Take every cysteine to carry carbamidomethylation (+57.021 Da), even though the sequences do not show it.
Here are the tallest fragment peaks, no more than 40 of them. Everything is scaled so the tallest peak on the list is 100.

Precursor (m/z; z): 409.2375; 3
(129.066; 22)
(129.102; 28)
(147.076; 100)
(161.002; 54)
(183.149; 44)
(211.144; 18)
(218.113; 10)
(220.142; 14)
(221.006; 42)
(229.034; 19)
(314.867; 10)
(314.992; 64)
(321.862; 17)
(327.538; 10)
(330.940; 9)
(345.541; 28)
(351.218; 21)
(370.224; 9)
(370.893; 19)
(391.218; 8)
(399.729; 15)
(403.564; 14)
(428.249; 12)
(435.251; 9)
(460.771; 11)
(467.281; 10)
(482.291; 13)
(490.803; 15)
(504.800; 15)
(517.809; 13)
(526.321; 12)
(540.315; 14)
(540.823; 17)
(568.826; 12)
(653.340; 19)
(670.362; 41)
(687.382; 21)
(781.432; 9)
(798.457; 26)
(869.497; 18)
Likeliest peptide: KRAQGEKPLAGA - strong, 90%
Elemental formula: C52H92N18O16
Error: -2.6 ppm
Matched intensity: 37%
Precursor neutral mass: 1224.691 Da
Order not shown by the fragments: K1-E6, P8-L9
Interpreted peaks: y(2) = 147.076 | y(3) = 218.113 | y(5) = 428.249 | b(6) = 670.362 | b(7) = 798.457 | b(7)^2 = 399.729 | b(9)^2 = 504.800 | b(10)^2 = 540.315 | b(11)^2 = 568.826 | y(2)-H2O = 129.066 | b(6)-NH3 = 653.340 | b(7)-NH3 = 781.432 | b(7)-NH3^2 = 391.218 | prec-NH3^3 = 403.564

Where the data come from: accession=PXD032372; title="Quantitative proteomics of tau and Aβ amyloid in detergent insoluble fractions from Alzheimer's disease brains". In terms of species, the sample is from Homo sapiens. Experimental condition: material: frontal cortex; clinical group: Alzheimer's disease. For digestion, Lys-N was used. Note that the data were acquired on Orbitrap Eclipse with HCD fragmentation.